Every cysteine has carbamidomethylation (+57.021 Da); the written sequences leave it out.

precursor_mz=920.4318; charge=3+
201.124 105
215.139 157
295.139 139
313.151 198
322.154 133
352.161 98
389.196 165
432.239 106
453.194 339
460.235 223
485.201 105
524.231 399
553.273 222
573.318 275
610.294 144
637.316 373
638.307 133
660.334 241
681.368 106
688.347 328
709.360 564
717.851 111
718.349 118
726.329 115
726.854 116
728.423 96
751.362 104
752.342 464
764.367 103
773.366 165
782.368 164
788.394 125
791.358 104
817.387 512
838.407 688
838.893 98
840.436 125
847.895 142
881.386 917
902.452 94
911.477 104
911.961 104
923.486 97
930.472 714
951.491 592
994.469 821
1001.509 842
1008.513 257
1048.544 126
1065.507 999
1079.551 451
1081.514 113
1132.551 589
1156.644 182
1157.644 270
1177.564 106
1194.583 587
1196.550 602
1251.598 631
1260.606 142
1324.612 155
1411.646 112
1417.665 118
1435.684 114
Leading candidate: LSGSHAGVEIGADGPSQMALEDLAMM[+15.9949]R (0.90); else LSGSHAGVEIGADGPSQMALEDLAM[+15.9949]MR (0.10)
Elemental formula: C113H187N33O41S3; Mass error: +0.4 ppm; Backbone bonds with an ion: 21 of 26; Stretches of unproven order: L1-S2, G3-A6, M26-R27
Annotated peaks, assuming the first: 201.124: b2 | 295.139: internal PSQ-H2O | 313.151: internal PSQ | 322.154: y2 | 389.196: y3-CH4SO | 453.194: y3 | 460.235: y4-CH4SO | 524.231: y4 | 553.273: b6 | 573.318: y5-CH4SO | 610.294: b7 | 637.316: y5 | 681.368: a8 | 688.347: y6-CH4SO | 709.360: b8 | 718.349: b16 2+ | 752.342: y6 | 773.366: b17-H2O 2+ | 782.368: b17 2+ | 817.387: y7-CH4SO | 838.407: b9 | 838.893: b18-H2O 2+ | 847.895: b18 2+ | 881.386: y7 | 930.472: y8-CH4SO | 951.491: b10 | 994.469: y8 | 1001.509: y9-CH4SO | 1008.513: b11 | 1065.507: y9 | 1079.551: b12 | 1132.551: y10-CH4SO | 1194.583: b13 | 1196.550: y10 | 1251.598: b14 | 1260.606: y11-CH4SO | 1324.612: y11 | 1411.646: y12 | 1417.665: b16-H2O | 1435.684: b16

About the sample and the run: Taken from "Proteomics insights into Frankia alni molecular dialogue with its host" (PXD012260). The sample derives from Frankia alni ACN14a. Recorded for this sample: strain: ACN14a. The digesting enzyme was trypsin. Acquired on Q Exactive.